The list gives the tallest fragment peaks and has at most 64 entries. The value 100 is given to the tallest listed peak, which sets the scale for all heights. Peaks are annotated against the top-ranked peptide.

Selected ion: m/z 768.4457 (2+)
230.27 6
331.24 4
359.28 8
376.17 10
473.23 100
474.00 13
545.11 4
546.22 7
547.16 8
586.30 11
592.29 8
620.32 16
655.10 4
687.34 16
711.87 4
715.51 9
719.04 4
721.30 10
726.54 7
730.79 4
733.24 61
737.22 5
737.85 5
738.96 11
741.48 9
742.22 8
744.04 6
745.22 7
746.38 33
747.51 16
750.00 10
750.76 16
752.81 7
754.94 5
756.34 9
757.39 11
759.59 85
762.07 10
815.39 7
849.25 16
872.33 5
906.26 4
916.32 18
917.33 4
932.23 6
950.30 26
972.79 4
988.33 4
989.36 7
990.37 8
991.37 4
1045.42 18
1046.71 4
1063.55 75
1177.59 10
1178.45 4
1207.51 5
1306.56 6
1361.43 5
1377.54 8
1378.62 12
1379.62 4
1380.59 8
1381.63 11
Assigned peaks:
376.17	y_1 +K[+229.1629]
473.23	y_2 +P
586.30	y_3 +L
687.34	y_4 +T
815.39	y_5 +Q
1063.55	y_7 +FT
1177.59	y_8 +N
620.32	b_3 +[+229.1629]-ENF
721.30	b_4 +T
849.25	b_5 +Q
950.30	b_6 +T
932.23	b_6-H2O
1045.42	b_7-H2O
331.24	a_1
592.29	a_3
359.28	b_1 or y_1-NH3
759.59	precursor-H2O^2
1178.45	y_8 iso1
Shortlist:
* [+229.1629]-ENFTQTLPK[+229.1629] (99%)
Modified residues: a TMT 6/10/11-plex tag on the N-terminus and a TMT 6/10/11-plex tag on K9
Matched intensity: 51%
Bonds covered: 8 of 8
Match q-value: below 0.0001
Species: Mus musculus
Residues the ladder does not order: none

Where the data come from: Derived from Mus musculus. Proteolysis: trypsin. The experiment used CID for fragmentation. MS2 resolution: low (0.5 m/z tolerance).